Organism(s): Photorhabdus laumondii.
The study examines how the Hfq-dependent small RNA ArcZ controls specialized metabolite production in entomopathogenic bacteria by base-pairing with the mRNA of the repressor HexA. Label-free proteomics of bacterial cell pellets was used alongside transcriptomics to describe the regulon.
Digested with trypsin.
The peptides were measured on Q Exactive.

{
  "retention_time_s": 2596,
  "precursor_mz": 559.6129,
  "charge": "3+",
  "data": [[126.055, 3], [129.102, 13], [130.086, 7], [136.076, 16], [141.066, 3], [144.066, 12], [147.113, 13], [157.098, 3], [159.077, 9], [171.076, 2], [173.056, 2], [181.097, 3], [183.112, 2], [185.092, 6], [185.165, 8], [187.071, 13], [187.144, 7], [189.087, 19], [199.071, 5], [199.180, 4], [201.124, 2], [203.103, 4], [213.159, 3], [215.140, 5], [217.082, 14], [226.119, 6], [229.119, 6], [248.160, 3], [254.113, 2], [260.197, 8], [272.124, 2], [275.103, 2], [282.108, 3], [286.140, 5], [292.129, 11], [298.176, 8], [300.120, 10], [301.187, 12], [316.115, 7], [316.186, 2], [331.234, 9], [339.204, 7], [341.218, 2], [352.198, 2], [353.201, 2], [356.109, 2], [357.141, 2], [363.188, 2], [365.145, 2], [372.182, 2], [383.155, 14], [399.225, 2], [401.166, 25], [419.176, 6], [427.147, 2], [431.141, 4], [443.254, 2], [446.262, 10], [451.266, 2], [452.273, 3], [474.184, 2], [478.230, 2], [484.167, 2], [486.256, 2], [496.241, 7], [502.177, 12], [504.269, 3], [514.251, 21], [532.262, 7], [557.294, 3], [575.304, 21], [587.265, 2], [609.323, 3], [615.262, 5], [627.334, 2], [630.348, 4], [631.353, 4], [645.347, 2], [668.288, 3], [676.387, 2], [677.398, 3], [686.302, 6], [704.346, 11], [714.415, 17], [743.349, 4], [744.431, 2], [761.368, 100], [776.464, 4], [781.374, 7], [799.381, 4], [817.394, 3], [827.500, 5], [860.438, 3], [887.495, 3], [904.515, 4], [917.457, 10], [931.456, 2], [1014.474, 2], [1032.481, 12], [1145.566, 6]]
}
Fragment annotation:
y1-18: 129.10
y1-17: 130.09
y1: 147.11
int GV: 157.10
int GE-28: 159.08
int DG: 173.06
int TT-18: 185.09
int GE: 187.07
int TI-28: 187.14
a2: 189.09
b2-18: 199.07
int ID-28: 201.12
int TT: 203.10
int TI: 215.14
b2: 217.08
int ID: 229.12
y2: 260.20
int DGV: 272.12
int IDG: 286.14
int TTI-18: 298.18
b3-18: 300.12
int GEE: 316.12
int TTI: 316.19
y3: 331.23
y7-18(2+): 372.18
int IIDG: 399.23
b4-18: 401.17
b4: 419.18
int GEED: 431.14
int TIID: 443.25
y4: 446.26
a5: 504.27
b5-18: 514.25
b5: 532.26
y5-18: 557.29
y5: 575.30
b6-18: 627.33
b6: 645.35
y6: 704.35
y7: 761.37
b8-18: 799.38
b8: 817.39
y8: 860.44
y9: 917.46
y10-18: 1014.47
y10: 1032.48
y11: 1145.57
Suggested sequence: DTTTIIDGVGEEDAIK
Confidence in the match: 0.99
Mods: none
Chemical formula: C70H117N17O30
Backbone bonds with an ion: 13 of 15
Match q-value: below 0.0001
Taxon: Photorhabdus laumondii
Measured neutral mass: 1675.817 Da